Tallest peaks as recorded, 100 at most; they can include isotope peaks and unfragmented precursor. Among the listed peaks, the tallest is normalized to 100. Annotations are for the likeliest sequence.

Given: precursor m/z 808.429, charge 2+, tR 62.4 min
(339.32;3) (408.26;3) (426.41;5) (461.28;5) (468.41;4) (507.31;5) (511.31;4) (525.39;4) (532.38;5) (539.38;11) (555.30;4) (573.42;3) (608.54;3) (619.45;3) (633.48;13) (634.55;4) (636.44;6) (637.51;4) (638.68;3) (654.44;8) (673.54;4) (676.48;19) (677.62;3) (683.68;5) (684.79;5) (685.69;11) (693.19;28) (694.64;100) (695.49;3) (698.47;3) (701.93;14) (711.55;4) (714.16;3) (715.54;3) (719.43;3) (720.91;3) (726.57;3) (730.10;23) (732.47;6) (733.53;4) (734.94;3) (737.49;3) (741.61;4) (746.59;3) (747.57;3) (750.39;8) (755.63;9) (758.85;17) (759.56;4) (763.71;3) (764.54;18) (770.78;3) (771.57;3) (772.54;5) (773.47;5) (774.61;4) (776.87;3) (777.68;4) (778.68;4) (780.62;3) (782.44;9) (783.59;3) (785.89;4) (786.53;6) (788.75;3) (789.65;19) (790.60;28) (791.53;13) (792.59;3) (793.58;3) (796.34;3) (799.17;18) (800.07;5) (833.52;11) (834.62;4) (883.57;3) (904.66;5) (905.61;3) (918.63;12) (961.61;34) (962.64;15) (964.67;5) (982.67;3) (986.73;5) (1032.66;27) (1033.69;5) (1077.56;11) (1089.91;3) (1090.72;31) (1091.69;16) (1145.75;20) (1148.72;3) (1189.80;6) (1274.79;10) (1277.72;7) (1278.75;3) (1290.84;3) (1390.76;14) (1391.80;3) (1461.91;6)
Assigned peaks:
339.32,y3 +IAK[Label:13C(6)15N(2)]
468.41,y4 +E
539.38,y5 +A
676.48,y6 +H
789.65,y7 +L
918.63,y8 +E
1032.66,y9 +N
1145.75,y10 +L
573.42,y10^2
1274.79,y11 +E
701.93,y12^2 +Q
758.85,y13^2 +N
698.47,b6
1077.56,b9 +ELH
1148.72,b10 +A
1277.72,b11 +E
1390.76,b12 +I
1461.91,b13 +A
771.57,y7-H2O
772.54,y7-NH3
693.19,y12-H2O^2
677.62,y6 iso1
1033.69,y9 iso1
1278.75,b11 iso1
1391.80,b12 iso1
Putative peptide: VNQELNELHAEIAK[Label:13C(6)15N(2)] 0.99
Mods: a heavy SILAC label on K14; Bond coverage: 13 of 13; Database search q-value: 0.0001; Order not fixed by the main ion series: none

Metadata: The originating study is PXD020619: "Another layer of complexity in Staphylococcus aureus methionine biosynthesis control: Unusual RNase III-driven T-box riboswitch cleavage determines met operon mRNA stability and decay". Sampled organism(s): Staphylococcus aureus subsp. aureus str. Newman. Enzyme: trypsin. Acquired with CID fragmentation. Fragment m/z values are accurate only to about 0.5.